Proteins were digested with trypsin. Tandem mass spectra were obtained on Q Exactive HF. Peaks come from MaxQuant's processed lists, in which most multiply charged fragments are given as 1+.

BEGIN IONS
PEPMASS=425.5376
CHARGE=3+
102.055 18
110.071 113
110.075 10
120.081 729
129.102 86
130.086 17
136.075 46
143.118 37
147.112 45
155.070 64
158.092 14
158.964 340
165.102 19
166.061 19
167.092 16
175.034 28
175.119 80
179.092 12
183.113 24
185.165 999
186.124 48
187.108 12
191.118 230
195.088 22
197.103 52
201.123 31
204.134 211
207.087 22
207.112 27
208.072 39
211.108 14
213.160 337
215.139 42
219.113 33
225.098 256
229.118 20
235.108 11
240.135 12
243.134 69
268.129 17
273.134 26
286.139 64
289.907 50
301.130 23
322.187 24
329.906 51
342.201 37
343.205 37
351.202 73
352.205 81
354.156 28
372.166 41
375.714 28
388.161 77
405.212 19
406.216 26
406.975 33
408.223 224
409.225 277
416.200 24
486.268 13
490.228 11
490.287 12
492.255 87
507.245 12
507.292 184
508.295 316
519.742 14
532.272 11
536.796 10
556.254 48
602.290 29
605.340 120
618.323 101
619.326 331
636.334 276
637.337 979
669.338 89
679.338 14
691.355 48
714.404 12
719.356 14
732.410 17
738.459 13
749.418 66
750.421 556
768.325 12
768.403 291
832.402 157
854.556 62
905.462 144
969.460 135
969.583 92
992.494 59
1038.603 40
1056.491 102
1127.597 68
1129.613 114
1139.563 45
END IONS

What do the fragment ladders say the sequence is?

The precursor has m/z 425.5376 and charge 3+, which gives a neutral mass of 1273.591 Da.

y series, C-terminal residue first, counted from water plus a proton (19.018):
y1 175.119: +156.101 = R
y2 322.187: +147.068 = F
y4 556.254: +234.067 = a gap that fits C + M, or M(+15.99) + S (order open)
y5 669.338: +113.084 = L/I
y6 832.402: +163.064 = Y
y7 969.460: +137.058 = H
y8 1056.491: +87.031 = S
Subtracting the last y ion from MH+: 218.11 = a gap that fits A + F (order open)

b series from the N-terminal end, starting value H+ (1.007):
b2 219.113: +218.106 = a gap that fits A + F (order open)
b ion 719.356: +500.243 = a stretch that the mass alone does not identify

These steps get as far as [gap 218.106]SHYL[gap 234.067]FR, leaving the gaps open. I and L are not distinguished.

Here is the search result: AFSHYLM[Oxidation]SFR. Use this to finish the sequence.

218.106 Da is AF, whose residues add up to 218.106.
234.067 Da is M[Oxidation]S, whose residues add up to 234.067.
Peptide mass: 1273.591 Da (calculated).

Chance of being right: 99%
Annotation:
mz,ion
110.071,immonium H
120.081,immonium F
136.075,immonium Y
158.092,y1-NH3
175.119,y1
191.118,a2
219.113,b2
322.187,y2
354.156,int. FSH-H2O
372.166,int. FSH
388.161,int. SHY
492.255,y4-CH4SO
519.742,y8-H2O^2+
556.254,y4
602.290,y9^2+
605.340,y5-CH4SO
669.338,y5
691.355,a6
719.356,b6
768.403,y6-CH4SO
832.402,y6
905.462,y7-CH4SO
969.460,y7
992.494,y8-CH4SO
1056.491,y8
1139.563,y9-CH4SO